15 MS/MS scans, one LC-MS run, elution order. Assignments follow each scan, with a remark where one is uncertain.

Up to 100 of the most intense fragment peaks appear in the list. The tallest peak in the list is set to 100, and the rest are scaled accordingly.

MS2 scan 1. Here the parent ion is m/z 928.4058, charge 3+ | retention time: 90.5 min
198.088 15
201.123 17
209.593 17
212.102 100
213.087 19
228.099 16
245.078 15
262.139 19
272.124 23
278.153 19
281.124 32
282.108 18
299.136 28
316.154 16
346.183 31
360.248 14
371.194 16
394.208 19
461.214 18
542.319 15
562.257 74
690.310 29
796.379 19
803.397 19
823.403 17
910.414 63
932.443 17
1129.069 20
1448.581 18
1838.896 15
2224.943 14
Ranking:
1. SLQSQQIM(+15.99)LC(+57.02)QGNDDDELQTDGNR with an M+2 precursor: 0.65
2. SLQ(+0.98)SQQIM(+15.99)LC(+57.02)QGNDDDELQTDGNR with an M+1 precursor: 0.05
3. SLQSQ(+0.98)QIM(+15.99)LC(+57.02)QGNDDDELQTDGNR with an M+1 precursor: 0.05
4. SLQSQQ(+0.98)IM(+15.99)LC(+57.02)QGNDDDELQTDGNR with an M+1 precursor: 0.05
Explained peaks for the leading candidate: b2 201.123, y3 346.183, int. ELQ 371.194, y4 461.214, y5 562.257, y6 690.310, y7 803.397, b8 932.443, y13 1448.581

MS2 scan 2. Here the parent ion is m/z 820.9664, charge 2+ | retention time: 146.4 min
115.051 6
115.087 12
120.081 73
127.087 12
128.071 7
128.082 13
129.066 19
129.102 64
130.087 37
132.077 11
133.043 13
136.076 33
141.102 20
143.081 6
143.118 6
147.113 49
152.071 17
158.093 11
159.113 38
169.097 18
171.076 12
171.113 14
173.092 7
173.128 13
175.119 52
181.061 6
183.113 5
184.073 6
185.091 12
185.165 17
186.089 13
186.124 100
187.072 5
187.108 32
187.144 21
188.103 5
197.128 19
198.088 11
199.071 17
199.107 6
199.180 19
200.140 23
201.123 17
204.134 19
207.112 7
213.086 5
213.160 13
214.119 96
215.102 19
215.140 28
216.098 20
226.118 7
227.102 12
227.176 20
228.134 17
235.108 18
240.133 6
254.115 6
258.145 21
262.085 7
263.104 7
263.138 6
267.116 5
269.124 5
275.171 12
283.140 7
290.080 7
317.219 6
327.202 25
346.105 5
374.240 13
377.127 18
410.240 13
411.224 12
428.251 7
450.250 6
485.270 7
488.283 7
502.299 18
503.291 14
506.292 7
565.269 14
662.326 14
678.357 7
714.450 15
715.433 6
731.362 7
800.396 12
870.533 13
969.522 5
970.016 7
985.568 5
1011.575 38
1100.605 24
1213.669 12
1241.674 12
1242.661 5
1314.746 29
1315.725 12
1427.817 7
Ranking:
1. NVITLDN(+0.98)GVLVQVQK: 0.99
Explained peaks: y1-H2O 129.102, y1-NH3 130.087, y1 147.113, a2 186.124, b2 214.119, y2-NH3 258.145, y2 275.171, b3 327.202, y3 374.240, b4-H2O 410.240, b4-NH3 411.224, b4 428.251, y4-NH3 485.270, y4 502.299, y6 714.450, y8 870.533, y9 985.568, y10 1100.605, y11 1213.669, y13 1427.817

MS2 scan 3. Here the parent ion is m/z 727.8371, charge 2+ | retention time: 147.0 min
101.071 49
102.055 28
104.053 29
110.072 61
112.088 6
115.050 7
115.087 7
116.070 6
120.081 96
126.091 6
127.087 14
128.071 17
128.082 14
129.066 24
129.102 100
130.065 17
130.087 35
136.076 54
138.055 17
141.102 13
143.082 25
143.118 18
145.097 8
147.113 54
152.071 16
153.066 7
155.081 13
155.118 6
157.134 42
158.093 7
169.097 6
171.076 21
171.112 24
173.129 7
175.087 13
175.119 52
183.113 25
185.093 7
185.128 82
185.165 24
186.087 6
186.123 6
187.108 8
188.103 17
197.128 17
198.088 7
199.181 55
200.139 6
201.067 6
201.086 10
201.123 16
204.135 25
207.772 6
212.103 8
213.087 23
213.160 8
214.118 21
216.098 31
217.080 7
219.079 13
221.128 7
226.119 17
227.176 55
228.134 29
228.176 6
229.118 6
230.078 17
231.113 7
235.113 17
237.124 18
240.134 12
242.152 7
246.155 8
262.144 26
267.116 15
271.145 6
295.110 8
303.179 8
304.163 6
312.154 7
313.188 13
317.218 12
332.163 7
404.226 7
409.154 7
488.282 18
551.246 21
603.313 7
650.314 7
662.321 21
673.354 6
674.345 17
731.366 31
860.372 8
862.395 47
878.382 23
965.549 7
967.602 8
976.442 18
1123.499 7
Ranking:
1. LAM(+15.99)FNPDVSW(+15.99)DK: 0.75
Explained peaks: imm M 104.053, imm F 120.081, y1-H2O 129.102, y1-NH3 130.087, y1 147.113, a2 157.134, b2 185.128, int. PDV 312.154, b3 332.163, int. M(+15.99)FN 409.154, y4 551.246, y5 650.314, y7 862.395, y8 976.442, y9 1123.499

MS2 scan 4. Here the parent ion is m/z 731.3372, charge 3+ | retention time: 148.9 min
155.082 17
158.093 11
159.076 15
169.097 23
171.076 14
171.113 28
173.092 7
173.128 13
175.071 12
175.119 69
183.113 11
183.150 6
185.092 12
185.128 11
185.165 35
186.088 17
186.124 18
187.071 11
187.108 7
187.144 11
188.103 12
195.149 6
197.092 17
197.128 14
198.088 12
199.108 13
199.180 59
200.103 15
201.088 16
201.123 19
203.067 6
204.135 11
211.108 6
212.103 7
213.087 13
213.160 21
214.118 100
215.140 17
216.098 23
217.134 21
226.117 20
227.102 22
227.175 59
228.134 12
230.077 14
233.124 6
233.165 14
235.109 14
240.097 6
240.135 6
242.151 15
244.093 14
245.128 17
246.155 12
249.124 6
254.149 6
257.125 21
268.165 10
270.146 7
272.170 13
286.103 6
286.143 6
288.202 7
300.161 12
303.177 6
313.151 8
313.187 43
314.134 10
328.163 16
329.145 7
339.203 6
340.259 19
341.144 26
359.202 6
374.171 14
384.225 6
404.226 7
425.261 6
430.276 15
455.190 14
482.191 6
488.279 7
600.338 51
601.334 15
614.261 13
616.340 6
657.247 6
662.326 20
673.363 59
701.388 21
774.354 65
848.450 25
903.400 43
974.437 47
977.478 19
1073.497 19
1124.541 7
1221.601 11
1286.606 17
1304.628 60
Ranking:
1. DSPENNPDTPFEFTPENLK with an M+1 precursor: 0.85
Explained peaks: a2 175.071, b2 203.067, y5 600.338, b6 657.247, y6 701.388, y7 848.450, y8 977.478, y9 1124.541, y10 1221.601, y11-H2O 1304.628

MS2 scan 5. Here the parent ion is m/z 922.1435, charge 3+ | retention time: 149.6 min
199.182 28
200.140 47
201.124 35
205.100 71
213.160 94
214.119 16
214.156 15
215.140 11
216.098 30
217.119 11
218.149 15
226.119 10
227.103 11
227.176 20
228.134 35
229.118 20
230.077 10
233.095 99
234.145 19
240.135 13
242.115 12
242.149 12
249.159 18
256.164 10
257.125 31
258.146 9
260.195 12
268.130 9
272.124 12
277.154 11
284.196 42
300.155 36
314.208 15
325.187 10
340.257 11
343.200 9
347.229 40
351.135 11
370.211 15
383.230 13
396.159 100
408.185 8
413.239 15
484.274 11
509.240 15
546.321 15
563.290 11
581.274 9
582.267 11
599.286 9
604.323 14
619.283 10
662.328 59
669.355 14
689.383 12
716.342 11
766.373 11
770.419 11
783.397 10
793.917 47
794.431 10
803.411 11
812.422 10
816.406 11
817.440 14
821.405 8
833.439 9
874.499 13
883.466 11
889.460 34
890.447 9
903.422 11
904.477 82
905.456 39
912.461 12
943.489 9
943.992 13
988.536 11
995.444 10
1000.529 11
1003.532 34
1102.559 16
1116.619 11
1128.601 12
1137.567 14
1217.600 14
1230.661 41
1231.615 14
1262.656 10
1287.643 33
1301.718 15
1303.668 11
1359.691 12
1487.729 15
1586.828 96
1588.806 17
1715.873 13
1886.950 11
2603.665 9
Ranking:
1. TMYIAGQIGLEPSTGQLVSGGVKEEAK with an M+1 precursor: 0.65
2. TMYIAGQ(+0.98)IGLEPSTGQLVSGGVKEEAK: 0.35
Explained peaks for the leading candidate: y2-H2O 200.140, y2-NH3 201.124, a2 205.100, int. GGV 214.119, y2 218.149, b2 233.095, int. IAG 242.149, int. AGQ 257.125, int. IGL 284.196, int. GLE 300.155, y6-H2O^2 343.200, b3 396.159, int. IGLE 413.239, b4 509.240, y5 604.323, b6-H2O 619.283, y16^2 793.917, y8 817.440, y9 904.477, y19^2 943.489, y19^2+i 943.992, y10 1003.532, y11 1116.619, y13 1301.718, y16 1586.828, y17 1715.873

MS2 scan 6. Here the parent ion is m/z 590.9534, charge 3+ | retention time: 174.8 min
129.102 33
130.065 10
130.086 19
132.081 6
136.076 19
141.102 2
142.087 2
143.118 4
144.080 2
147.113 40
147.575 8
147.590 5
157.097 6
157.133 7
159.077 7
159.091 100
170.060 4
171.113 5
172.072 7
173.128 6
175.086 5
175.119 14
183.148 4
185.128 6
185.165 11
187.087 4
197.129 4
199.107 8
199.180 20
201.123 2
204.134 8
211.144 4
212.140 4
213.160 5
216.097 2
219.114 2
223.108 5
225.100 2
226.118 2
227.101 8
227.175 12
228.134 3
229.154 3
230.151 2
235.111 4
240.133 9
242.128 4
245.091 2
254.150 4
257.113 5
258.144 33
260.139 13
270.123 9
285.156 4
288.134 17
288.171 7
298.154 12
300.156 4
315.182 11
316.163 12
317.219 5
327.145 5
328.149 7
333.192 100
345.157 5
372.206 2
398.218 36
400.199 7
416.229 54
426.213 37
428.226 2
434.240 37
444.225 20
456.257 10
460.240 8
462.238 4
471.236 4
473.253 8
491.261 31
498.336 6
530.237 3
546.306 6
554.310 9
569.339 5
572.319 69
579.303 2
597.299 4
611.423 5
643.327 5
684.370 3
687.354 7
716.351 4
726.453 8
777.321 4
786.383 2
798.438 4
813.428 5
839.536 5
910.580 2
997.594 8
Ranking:
1. IPEWALDFW(+15.99)HPSEK: 0.20
2. IPEW(+15.99)ALDFWHPSEK: 0.15
Explained peaks for the leading candidate: y1-H2O 129.102, y1-NH3 130.086, y1 147.113, imm W 159.091, a2 183.148, b2 211.144, y2-H2O 258.144, y4 460.240, b5 597.299

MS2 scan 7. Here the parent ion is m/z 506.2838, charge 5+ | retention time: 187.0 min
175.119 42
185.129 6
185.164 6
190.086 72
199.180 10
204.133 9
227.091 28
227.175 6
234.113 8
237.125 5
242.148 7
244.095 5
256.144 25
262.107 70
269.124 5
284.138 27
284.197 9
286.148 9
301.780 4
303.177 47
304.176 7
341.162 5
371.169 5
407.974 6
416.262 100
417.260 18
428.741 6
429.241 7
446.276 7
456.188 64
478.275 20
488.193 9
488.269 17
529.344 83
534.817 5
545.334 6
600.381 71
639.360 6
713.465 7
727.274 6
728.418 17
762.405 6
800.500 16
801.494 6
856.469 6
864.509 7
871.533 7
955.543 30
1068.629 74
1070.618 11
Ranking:
1. IGLIHGHQVIPWGDMASLALLQR with an M+2 precursor: 0.99
Explained peaks: y1 175.119, int. LA 185.129, int. LI-CO 199.180, int. LI 227.175, int. LQ 242.148, int. PW-CO 256.144, int. PW 284.138, b3 284.197, y2-NH3 286.148, y2 303.177, int. PWG 341.162, y3 416.262, b8^2 428.741, b8^2+i 429.241, int. PWGD 456.188, b9^2 478.275, y4 529.344, b10^2 534.817, y5 600.381, y6 713.465, b7 728.418, b14^2 762.405, y7 800.500, b8 856.469, y8 871.533, b9 955.543, b10 1068.629

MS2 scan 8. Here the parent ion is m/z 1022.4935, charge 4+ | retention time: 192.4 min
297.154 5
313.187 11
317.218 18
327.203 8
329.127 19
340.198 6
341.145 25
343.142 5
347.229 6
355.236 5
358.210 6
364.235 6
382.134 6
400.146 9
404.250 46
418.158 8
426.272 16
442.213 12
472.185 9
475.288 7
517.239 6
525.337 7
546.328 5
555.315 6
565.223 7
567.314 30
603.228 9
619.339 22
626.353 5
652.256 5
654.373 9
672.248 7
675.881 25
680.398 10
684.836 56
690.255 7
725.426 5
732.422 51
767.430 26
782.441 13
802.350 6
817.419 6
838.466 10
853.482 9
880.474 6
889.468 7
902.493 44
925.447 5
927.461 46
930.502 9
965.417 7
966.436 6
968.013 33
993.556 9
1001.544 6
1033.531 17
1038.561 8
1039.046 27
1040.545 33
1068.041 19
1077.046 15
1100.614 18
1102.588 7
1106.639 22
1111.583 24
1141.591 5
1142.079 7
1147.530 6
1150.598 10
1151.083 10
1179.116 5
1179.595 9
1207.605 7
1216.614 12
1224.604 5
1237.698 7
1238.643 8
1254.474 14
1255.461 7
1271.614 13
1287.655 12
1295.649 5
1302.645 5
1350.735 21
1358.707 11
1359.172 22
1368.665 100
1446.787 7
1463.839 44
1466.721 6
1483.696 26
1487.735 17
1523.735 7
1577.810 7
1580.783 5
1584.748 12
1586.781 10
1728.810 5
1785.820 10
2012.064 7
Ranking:
1. ATGKPAQYIAVHIIPDQMMSFGGSTDPC(+57.02)ALC(+57.02)SLYSIGK with an M+2 precursor: 0.99
Explained peaks: int. PAQ 297.154, y3 317.218, int. PC(+57.02)A 329.127, b4-H2O 340.198, int. PDQ 341.145, b4 358.210, int. HII 364.235, y4 404.250, int. PC(+57.02)AL 442.213, int. PDQM 472.185, y5 567.314, int. PDQMM 603.228, b12^2 619.339, b13^2 675.881, y6 680.398, y12^2 684.836, int. PDQMMS 690.255, b14^2 732.422, y7 767.430, b8 817.419, b16^2 838.466, b17^2 902.493, y8 927.461, b9 930.502, b18^2 968.013, b10 1001.544, b19^2 1033.531, y9 1040.545, b20-H2O^2 1068.041, b20^2 1077.046, b11 1100.614, y10 1111.583, b21-NH3^2 1142.079, b23^2 1207.605, y11 1271.614, y12 1368.665, b14 1463.839, y13 1483.696, y14 1584.748, y16 1728.810, y17 1785.820

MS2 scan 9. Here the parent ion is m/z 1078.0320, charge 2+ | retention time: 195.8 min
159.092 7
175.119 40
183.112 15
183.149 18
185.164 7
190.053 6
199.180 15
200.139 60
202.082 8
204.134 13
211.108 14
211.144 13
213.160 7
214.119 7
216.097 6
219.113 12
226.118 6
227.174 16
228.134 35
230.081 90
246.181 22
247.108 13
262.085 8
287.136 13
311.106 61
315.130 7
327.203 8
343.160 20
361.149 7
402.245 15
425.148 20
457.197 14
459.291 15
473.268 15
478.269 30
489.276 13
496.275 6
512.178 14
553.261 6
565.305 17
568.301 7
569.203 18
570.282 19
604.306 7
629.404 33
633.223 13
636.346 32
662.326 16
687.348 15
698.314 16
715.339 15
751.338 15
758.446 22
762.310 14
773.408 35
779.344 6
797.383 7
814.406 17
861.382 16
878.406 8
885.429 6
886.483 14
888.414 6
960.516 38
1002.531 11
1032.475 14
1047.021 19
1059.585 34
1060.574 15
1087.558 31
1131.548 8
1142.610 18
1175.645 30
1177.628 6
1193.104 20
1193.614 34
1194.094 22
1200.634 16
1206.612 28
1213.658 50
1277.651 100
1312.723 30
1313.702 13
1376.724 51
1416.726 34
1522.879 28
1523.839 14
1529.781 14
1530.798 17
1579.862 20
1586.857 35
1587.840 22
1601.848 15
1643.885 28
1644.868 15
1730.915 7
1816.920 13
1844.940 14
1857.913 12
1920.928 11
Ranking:
1. YM(+15.99)NSGPIVAM(+31.99)VWEGLNVVK: 0.55
2. YM(+15.99)NSGPIVAMVW(+31.99)EGLNVVK: 0.30
Explained peaks for the leading candidate: imm W 159.092, y2 246.181, b2-CH4SO 247.108, b2 311.106, int. LNV 327.203, b3-CH4SO 361.149, b3 425.148, y4 459.291, b4 512.178, b5 569.203, y6 629.404, b7-CH4SO 715.339, y7 758.446, b7-NH3 762.310, b7 779.344, b8-CH4SO 814.406, b8-NH3 861.382, b8 878.406, y10 1206.612, y11 1277.651, y12 1376.724, y14 1586.857, y15 1643.885, y16 1730.915, y17 1844.940

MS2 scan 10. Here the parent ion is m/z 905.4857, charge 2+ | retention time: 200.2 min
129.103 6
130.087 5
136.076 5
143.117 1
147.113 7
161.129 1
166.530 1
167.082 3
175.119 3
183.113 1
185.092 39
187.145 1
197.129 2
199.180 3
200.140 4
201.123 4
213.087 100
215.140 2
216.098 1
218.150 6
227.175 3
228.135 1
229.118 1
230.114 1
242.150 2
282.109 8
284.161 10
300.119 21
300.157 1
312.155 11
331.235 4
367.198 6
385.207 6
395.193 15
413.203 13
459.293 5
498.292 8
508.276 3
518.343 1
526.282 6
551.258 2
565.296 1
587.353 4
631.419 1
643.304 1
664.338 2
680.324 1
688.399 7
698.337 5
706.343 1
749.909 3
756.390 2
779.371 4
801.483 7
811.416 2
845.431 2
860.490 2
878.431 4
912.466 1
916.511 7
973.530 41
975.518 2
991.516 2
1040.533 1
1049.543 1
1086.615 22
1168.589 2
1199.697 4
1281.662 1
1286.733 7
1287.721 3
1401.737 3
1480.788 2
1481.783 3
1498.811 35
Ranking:
1. (+26.02)-DAVPDSLLGDLTQQLAK: 0.85
Explained peaks: y1-H2O 129.103, y1-NH3 130.087, y1 147.113, a2 185.092, int. LT-CO 187.145, int. VP 197.129, int. LL-CO 199.180, y2-H2O 200.140, y2-NH3 201.123, b2 213.087, int. LT 215.140, y2 218.150, int. LL 227.175, int. DL 229.118, int. TQ 230.114, int. QL 242.150, int. PDS-H2O 282.109, a3 284.161, int. PDS 300.119, b3 312.155, y3 331.235, int. PDSL 413.203, y4 459.293, y5 587.353, y6 688.399, b7-H2O 706.343, y14^2 749.909, y7 801.483, y8 916.511, y9 973.530, y10 1086.615, y11 1199.697, y12 1286.733, y14-H2O 1480.788, y14-NH3 1481.783, y14 1498.811

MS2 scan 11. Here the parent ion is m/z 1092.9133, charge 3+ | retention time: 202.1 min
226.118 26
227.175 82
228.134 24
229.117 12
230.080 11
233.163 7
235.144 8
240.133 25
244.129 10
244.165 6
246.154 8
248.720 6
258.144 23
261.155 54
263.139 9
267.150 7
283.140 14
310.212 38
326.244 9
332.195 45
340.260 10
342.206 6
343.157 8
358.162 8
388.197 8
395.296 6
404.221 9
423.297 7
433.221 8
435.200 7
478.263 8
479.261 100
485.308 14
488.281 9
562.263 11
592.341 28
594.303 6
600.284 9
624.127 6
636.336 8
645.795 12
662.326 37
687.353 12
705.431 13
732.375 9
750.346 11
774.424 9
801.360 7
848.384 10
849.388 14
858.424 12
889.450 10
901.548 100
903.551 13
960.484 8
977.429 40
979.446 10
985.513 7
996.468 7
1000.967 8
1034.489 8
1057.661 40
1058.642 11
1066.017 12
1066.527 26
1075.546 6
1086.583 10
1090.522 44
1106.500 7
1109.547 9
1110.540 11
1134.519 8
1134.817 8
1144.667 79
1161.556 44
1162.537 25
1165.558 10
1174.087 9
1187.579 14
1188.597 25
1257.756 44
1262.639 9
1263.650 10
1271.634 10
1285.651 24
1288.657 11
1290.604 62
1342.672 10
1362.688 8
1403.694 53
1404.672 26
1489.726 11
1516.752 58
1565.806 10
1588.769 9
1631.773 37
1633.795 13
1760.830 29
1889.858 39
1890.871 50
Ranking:
1. RFEETGQELAELLDEEKLSGVPVLIFANK with an M+2 precursor: 0.99
Explained peaks: int. LL 227.175, int. LD 229.117, y4^2 240.133, y2-NH3 244.129, int. EK 258.144, y2 261.155, int. PVL 310.212, int. VLI 326.244, y3 332.195, int. LDE 358.162, int. PVLI 423.297, b3 433.221, y4 479.261, b4 562.263, y5 592.341, b11^2 645.795, y6 705.431, b7 848.384, b7+i 849.388, y8 901.548, b8 977.429, b17-NH3^2 1000.967, y10 1057.661, b18^2 1066.017, b18^2+i 1066.527, precursor-NH3^3 1086.583, b9 1090.522, b19^2 1109.547, y11 1144.667, b10 1161.556, b21^2 1187.579, y12 1257.756, b23^2 1285.651, b11 1290.604, b12 1403.694, b13 1516.752, b14 1631.773, b15 1760.830, b16 1889.858, b16+i 1890.871

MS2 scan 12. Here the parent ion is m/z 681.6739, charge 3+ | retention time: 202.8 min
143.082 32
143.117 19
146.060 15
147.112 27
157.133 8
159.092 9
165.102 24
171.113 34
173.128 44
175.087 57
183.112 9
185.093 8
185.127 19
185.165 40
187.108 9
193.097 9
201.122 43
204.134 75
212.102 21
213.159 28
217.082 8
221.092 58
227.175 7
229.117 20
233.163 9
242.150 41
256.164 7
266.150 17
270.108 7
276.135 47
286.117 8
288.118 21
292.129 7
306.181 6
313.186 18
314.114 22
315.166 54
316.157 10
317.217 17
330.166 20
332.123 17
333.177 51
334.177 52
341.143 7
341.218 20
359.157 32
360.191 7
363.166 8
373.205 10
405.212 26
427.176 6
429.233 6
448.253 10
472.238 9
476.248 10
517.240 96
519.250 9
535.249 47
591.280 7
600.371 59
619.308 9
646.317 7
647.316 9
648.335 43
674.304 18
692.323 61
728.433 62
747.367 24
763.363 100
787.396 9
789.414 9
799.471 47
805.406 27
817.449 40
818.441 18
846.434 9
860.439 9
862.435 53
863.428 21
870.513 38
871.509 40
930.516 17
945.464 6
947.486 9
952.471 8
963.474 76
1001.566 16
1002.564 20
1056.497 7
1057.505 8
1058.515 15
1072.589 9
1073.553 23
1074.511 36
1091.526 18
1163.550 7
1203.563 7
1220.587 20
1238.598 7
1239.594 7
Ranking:
1. YGIAATDIFQTVDLW(+15.99)EGK: 0.75
Explained peaks: int. AA 143.082, int. GI-CO 143.117, y1 147.112, int. IA-CO 157.133, imm W 159.092, int. GI 171.113, int. TV-CO 173.128, int. TV-H2O 183.112, int. IA 185.127, y2-NH3 187.108, a2 193.097, int. TV 201.122, y2 204.134, int. TD 217.082, b2 221.092, int. DI 229.117, int. GIA 242.150, int. IAA 256.164, int. ATD-H2O 270.108, int. FQ 276.135, int. ATD 288.118, a3 306.181, int. GIAA 313.186, int. W(+15.99)E-H2O 314.114, y3-H2O 315.166, int. TDI 330.166, int. W(+15.99)E 332.123, y3 333.177, b3 334.177, int. AATD 359.157, b4 405.212, int. TVDL 429.233, a5 448.253, b5 476.248, y4-H2O 517.240, y4 535.249, y5 648.335, b7-H2O 674.304, b7 692.323, y6 763.363, b8-H2O 787.396, b8 805.406, y7 862.435, y8-H2O 945.464, b9 952.471, y8 963.474, y9-NH3 1074.511, y9 1091.526, y10-H2O 1220.587, y10 1238.598, y10+i 1239.594

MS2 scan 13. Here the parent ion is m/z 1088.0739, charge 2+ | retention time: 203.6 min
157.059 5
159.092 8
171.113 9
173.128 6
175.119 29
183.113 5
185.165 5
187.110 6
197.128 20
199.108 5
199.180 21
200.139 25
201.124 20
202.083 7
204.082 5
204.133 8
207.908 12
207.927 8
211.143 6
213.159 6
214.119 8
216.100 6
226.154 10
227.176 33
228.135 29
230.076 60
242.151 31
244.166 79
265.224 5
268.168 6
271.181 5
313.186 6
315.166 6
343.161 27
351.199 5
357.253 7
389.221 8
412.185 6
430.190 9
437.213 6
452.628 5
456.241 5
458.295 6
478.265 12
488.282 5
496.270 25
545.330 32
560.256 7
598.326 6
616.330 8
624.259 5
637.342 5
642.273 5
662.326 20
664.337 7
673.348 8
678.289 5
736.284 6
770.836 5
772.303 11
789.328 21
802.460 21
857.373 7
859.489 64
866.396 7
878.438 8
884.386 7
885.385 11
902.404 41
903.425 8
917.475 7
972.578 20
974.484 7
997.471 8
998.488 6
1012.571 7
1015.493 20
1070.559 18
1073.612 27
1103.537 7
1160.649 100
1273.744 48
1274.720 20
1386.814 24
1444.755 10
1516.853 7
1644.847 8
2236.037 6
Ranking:
1. N(+0.98)NLSTEELISTLGSGISTLPK: 0.60
2. NN(+0.98)LSTEELISTLGSGISTLPK: 0.40
Explained peaks for the leading candidate: int. LG 171.113, int. LS-CO 173.128, int. LS-H2O 183.113, int. LI-CO 199.180, int. NL-CO 200.139, int. LS 201.124, a2 202.083, int. LP 211.143, y2-H2O 226.154, int. LI 227.176, int. NL 228.135, b2 230.076, y2 244.166, a3 315.166, b3 343.161, y3 357.253, b4-H2O 412.185, b4 430.190, y4 458.295, y5 545.330, b6-H2O 642.273, b7-NH3 772.303, b7 789.328, y8 802.460, y9 859.489, b8-H2O 884.386, b8-NH3 885.385, b8 902.404, y10 972.578, b9-H2O 997.471, b9 1015.493, y11 1073.612, y12 1160.649, y13 1273.744, y14 1386.814

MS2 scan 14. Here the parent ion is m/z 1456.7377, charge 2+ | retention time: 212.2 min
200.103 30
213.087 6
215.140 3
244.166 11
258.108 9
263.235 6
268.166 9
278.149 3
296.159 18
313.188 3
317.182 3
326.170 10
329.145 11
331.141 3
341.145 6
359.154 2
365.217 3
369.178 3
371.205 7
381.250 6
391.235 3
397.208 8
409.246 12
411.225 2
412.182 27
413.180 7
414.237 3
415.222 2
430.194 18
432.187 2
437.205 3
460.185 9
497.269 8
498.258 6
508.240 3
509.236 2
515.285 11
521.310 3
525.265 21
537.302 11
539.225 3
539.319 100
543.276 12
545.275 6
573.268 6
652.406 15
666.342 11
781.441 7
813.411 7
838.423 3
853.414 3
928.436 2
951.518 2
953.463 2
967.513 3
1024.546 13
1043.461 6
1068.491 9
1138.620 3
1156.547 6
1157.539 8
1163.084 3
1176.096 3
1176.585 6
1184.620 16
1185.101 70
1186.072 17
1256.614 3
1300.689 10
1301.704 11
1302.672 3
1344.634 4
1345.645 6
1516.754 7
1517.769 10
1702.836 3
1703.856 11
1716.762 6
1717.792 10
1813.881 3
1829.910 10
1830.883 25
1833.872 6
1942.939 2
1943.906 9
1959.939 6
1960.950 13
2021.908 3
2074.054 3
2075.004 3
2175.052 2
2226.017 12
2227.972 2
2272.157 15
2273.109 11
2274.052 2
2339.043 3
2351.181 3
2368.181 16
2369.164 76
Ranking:
1. AQETLPPTIQ(+0.98)EWTDYLGWELPPTPK with an M+1 precursor: 0.85
Explained peaks: b2 200.103, int. TL 215.140, y2 244.166, int. QE 258.108, int. PPT-H2O 278.149, int. PPT 296.159, b3 329.145, int. QET-H2O 341.145, int. QET 359.154, int. TLPP 409.246, b4-H2O 412.182, b4 430.194, a5 515.285, y5-H2O 521.310, b5-H2O 525.265, y5 539.319, b5 543.276, y6 652.406, y7 781.441, b8 838.423, b9 951.518, y8 967.513, y9 1024.546, y20-H2O^2 1176.096, y20-NH3^2 1176.585, y20^2 1185.101, y11 1300.689, y11+i 1301.704, y13 1516.754, y13+i 1517.769, y14 1702.836, y15-H2O 1813.881, y16-H2O 1942.939, y16-NH3 1943.906, y16 1960.950, y17 2074.054, y18 2175.052, y19 2272.157, y20-H2O 2351.181, y20 2369.164

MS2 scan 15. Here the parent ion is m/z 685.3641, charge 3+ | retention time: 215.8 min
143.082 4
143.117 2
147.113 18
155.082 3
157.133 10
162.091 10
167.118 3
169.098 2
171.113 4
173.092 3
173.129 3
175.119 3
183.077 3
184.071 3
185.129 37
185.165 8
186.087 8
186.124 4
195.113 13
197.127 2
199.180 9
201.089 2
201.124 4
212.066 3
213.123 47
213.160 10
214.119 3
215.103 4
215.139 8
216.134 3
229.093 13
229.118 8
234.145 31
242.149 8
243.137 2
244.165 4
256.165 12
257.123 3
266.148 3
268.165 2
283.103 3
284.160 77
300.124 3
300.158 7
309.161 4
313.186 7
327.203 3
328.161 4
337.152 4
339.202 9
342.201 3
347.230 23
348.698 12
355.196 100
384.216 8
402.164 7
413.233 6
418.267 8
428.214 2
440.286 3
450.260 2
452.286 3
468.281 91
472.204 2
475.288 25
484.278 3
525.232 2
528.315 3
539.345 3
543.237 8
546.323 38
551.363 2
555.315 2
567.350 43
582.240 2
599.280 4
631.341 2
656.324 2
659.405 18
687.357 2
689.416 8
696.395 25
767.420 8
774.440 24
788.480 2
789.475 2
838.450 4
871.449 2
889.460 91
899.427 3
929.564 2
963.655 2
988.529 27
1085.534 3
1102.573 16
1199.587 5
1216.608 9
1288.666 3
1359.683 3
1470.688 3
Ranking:
1. (+42.01)-VAAALVEAANNVDDLAGALSK: 0.90
Explained peaks: int. AA 143.082, y1 147.113, int. EA-CO 173.092, int. EA-H2O 183.077, a2 185.129, int. LV-CO 185.165, int. AN 186.087, int. NV-CO 186.124, b2-H2O 195.113, int. EA 201.089, y4-NH3^2 201.124, b2 213.123, int. LV 213.160, int. NV 214.119, int. VD 215.103, y2-H2O 216.134, int. NN 229.093, int. VE 229.118, y2 234.145, int. LAG 242.149, a3 256.165, int. AAN 257.123, b3-H2O 266.148, b3 284.160, int. LAGA 313.186, a4 327.203, int. NNV 328.161, int. LVE 342.201, y3 347.230, b4 355.196, y4 418.267, a5 440.286, b5 468.281, y5 475.288, y6-H2O 528.315, y6 546.323, b6 567.350, y7 659.405, b7 696.395, b8 767.420, y8 774.440, y9-H2O 871.449, y9 889.460, y10 988.529, y11-NH3 1085.534, y11 1102.573, y12-NH3 1199.587, y12 1216.608, y15-NH3 1470.688

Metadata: This sample is of Taeniopygia guttata origin. The study characterises the germline-restricted chromosome (GRC) of the zebra finch and tests whether GRC-linked gene paralogs are translated. Testes from seven males and ovaries from two females were analysed by gel-fractionated shotgun proteomics, searching for peptides specific to GRC-linked versus autosomal paralogs. Proteolysis: trypsin. The mass spectrometer used was Q Exactive, with HCD as the fragmentation method.